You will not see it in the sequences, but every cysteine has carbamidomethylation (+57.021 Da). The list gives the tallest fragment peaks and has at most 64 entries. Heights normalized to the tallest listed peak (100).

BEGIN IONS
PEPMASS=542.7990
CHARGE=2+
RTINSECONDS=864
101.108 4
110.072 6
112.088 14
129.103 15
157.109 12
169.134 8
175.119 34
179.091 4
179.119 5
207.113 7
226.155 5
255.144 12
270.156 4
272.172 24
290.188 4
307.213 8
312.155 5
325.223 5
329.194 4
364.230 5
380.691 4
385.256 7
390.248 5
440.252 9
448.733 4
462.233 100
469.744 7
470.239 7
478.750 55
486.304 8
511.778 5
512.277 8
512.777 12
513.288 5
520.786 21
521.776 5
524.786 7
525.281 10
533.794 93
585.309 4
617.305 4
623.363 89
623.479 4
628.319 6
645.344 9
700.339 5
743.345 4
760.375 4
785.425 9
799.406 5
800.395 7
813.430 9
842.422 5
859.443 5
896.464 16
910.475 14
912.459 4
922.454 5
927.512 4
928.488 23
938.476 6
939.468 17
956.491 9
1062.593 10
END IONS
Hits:
1) KPVDHTLPR with a sodium ion in place of a proton (+21.982 Da) (unlocalised)	fairly high
What each peak is: 101.108 [a(1)], 110.072 [H immonium], 112.088 [R-NH3 immonium], 157.109 [y(1)-H2O], 175.119 [y(1)], 226.155 [b(2)], 255.144 [y(2)-NH3], 272.172 [y(2)], 307.213 [b(3)-H2O], 325.223 [b(3)], 380.691 [y(6)++], 385.256 [y(3)], 462.233 [b(4)], 469.744 [y(8)-H2O++], 470.239 [y(8)-NH3++], 478.750 [y(8)++], 486.304 [y(4)], 533.794 [p-H2O++], 623.363 [y(5)], 700.339 [b(6)], 743.345 [y(6)-NH3], 760.375 [y(6)], 785.425 [a(7)], 813.430 [b(7)], 842.422 [y(7)-NH3], 859.443 [y(7)], 910.475 [b(8)], 938.476 [y(8)-H2O], 939.468 [y(8)-NH3], 956.491 [y(8)]

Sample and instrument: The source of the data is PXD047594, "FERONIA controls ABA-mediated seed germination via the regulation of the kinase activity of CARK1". Biological source: Arabidopsis thaliana. Sample conditions: material: immunoprecipitated protein; extract: immunoprecipitation, tryptic digest. The peptides come from proteins digested with trypsin. For these measurements the instrument was Q Exactive HF and fragmentation was done by HCD.